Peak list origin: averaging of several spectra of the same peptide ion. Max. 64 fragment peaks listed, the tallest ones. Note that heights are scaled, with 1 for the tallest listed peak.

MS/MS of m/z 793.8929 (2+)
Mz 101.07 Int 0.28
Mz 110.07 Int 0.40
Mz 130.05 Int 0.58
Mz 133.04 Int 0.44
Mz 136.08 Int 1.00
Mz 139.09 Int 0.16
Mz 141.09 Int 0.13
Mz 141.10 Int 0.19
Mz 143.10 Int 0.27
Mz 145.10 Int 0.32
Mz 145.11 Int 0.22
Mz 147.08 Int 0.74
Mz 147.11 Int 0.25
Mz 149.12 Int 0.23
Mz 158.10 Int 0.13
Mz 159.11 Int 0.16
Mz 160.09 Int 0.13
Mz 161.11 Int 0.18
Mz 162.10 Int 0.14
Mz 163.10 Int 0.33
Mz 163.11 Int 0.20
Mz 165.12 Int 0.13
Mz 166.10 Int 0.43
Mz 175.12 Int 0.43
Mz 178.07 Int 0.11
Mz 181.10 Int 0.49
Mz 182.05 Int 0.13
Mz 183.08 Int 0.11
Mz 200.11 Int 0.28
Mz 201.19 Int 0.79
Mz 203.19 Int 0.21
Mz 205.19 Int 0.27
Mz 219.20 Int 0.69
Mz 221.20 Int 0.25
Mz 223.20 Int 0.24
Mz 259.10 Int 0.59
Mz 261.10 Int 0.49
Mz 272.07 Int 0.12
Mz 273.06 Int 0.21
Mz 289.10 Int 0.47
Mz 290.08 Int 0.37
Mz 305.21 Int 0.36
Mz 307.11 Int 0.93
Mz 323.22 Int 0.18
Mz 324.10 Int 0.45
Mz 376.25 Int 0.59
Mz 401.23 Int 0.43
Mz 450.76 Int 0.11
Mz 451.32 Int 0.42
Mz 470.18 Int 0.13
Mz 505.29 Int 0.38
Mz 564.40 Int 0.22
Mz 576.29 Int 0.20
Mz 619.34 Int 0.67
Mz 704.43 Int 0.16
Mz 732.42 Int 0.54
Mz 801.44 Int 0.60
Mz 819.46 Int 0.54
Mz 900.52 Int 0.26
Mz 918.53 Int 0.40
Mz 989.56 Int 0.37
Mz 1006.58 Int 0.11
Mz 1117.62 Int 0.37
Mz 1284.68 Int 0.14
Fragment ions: y1 +Q 147.08, y2 +C(cam) 307.11, y3 +Y 470.18, b1 +(itraq8)-A 376.25, b2 +E 505.29, b3 +N 619.34, b4 +I 732.42, b5 +S 819.46, b6 +V 918.53, b7 +A 989.56, b8 +Q 1117.62, y1-NH3 130.05, y2-H2O 289.10, y2-NH3 290.08, b5-H2O 801.44, b6-H2O 900.52, a4 704.43, Imm-Q 101.07, Imm-C(cam) 133.04, Imm-Y 136.08, whole tag 305.21
ID: (itraq8)-AENISVAQYC(cam)Q, 99%
Monoisotopic mass: 1585.7713 Da | Bonds covered: 10 of 10 | Organism: Escherichia coli | Order not shown by the fragments: none

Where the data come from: Source organism: Escherichia coli. The fragments were produced by HCD.